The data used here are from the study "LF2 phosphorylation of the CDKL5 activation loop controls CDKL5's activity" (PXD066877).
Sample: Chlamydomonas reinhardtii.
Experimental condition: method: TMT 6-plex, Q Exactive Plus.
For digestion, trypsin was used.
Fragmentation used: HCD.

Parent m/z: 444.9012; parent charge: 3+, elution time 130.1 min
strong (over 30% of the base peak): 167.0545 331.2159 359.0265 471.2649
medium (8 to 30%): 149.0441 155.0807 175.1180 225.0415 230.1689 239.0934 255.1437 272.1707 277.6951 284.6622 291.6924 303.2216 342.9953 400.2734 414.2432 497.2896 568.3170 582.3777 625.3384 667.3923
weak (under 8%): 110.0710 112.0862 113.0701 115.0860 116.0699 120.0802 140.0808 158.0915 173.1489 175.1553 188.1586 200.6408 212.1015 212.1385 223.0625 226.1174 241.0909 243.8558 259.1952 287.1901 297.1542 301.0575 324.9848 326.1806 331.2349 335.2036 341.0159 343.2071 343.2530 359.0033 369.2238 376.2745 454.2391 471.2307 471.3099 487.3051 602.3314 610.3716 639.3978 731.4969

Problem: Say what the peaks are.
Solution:
y5	471.26
b1	331.22
y2-NH3	255.14
whole tag	230.17
b3-H3PO4	497.29
y1	175.12
b5-H3PO4	667.39
y6	568.32
y4	414.24
y6++	284.66
internal GP	155.08
a1	303.22
a2	400.27
y7	625.34
y2	272.17
b4-H3PO4	610.37
y3	343.21
y3-NH3	326.18
internal PGA	226.12
y1-NH3	158.09
internal GPG	212.10
y5-NH3	454.24
immonium R-NH3	112.09
internal PGAA	297.15

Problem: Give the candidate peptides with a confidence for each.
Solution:
* [TMT6plex]-TPS[Phospho]LGPGAAPR, 0.98